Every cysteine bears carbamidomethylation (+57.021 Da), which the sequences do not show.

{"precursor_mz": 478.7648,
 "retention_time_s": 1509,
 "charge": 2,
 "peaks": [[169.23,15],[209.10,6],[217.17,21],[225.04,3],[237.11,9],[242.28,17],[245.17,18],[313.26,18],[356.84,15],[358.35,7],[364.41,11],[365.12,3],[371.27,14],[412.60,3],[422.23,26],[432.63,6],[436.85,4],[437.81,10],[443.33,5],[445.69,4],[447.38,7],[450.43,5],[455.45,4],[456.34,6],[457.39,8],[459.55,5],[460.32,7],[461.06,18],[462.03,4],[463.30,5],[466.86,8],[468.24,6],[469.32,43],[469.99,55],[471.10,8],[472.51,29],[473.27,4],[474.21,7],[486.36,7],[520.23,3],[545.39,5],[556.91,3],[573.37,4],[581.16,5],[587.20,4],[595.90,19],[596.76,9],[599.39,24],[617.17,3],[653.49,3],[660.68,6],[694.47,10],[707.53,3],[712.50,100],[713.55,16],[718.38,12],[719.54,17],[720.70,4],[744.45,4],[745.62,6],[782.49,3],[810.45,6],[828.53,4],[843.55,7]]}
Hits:
  IMLLDSHK [low, 50%]
  IMILDSHK [low, 50%]
Measured neutral mass: 955.515 Da
Ion assignments, taking the likeliest candidate:
ion	m/z
y6	712.50
p-H2O++	469.99
y7++	422.23
y5	599.39
a2	217.17
b2	245.17
y6 13C	713.55
y6++	356.84
y3	371.27
y6-H2O	694.47
y4	486.36
b3	358.35
y7	843.55
y4-H2O	468.24
b7	810.45

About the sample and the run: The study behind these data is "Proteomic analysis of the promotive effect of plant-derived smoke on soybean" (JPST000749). Protein extraction and digestion followed by LC-MS/MS on an LTQ Orbitrap. Experimental condition: organism: Glycine max (soybean). Protein cleavage by trypsin. The instrument in this experiment was LTQ Orbitrap. MS2 resolution: low (0.5 m/z tolerance).